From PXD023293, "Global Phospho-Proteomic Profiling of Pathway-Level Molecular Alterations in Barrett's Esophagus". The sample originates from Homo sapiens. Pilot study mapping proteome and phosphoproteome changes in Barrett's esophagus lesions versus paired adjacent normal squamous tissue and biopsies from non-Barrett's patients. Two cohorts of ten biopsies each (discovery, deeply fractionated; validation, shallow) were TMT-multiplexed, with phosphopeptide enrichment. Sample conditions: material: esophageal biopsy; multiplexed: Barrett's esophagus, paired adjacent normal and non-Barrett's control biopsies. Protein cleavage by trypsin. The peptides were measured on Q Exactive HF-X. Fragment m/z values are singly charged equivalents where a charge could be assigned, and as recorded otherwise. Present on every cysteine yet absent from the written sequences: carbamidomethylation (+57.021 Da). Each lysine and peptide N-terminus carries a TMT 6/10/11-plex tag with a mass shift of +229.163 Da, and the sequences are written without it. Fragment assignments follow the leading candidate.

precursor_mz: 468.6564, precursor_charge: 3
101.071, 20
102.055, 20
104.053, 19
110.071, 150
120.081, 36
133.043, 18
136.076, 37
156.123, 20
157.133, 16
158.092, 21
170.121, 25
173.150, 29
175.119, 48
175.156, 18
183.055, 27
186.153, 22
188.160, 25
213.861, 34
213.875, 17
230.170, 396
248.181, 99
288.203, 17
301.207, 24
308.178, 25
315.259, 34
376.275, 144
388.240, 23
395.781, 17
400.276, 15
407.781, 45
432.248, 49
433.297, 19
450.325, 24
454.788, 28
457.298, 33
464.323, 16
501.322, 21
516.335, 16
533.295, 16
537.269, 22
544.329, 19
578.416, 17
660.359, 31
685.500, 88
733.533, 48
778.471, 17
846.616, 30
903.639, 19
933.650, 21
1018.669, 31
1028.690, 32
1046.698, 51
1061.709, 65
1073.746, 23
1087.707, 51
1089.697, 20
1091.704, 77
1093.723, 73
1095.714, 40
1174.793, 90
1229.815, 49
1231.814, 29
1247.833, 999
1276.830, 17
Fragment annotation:
376.275	y1 +K
733.533	y2 +K
395.781	y3++ +G
903.639	y4 +I
1073.746	y6 +GI
388.240	b2 +TG
501.322	b3 +I
1028.690	b6 +IGK
230.170	intact tag
Leading candidate: TGIIGKK 50%; TGIVAKK 40%
Observed mass: 1402.947 Da